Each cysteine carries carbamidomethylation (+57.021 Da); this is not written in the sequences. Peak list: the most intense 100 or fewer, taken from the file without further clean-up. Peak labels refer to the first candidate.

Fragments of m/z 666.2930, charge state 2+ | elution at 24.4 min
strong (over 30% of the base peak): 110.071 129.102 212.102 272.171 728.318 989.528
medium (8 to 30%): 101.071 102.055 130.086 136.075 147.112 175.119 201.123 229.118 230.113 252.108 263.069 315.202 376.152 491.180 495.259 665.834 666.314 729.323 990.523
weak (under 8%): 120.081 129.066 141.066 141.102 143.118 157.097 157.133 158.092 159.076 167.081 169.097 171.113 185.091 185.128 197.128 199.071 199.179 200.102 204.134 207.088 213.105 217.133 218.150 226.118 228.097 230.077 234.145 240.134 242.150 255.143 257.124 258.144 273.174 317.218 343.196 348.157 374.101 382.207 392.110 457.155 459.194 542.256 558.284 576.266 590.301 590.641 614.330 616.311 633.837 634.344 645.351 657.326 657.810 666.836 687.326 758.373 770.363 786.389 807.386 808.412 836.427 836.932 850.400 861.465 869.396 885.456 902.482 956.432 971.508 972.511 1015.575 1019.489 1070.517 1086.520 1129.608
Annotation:
175.12,y1
272.17,y2
728.32,y6
956.43,y8
229.12,b2
376.15,b3
491.18,b4
158.09,y1-NH3
255.14,y2-NH3
201.12,a2
348.16,a3
374.10,int. EM(+15.99)D-H2O
392.11,int. EM(+15.99)D
457.16,int. PEDD
102.06,E immonium
273.17,y2 iso1
729.32,y6 iso1
Sequence: VEM(+15.99)DIPEDDPR
Estimated probability: 99%
Mods: oxidation on M3
Calculated mass: 1330.5711 Da
Explained intensity: 33%
Backbone bonds with an ion: 6 of 10
Neutral mass: 1330.571 Da
Order not shown by the fragments: V1-E2, P6-D9

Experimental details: Sample from Phaeodactylum tricornutum. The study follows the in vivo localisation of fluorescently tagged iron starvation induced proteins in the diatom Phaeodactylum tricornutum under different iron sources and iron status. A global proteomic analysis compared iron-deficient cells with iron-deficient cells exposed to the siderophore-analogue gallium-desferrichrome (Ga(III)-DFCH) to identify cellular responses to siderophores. Sample conditions: material: cells. Digestion was done with trypsin. Tandem mass spectra were obtained on Q Exactive Plus.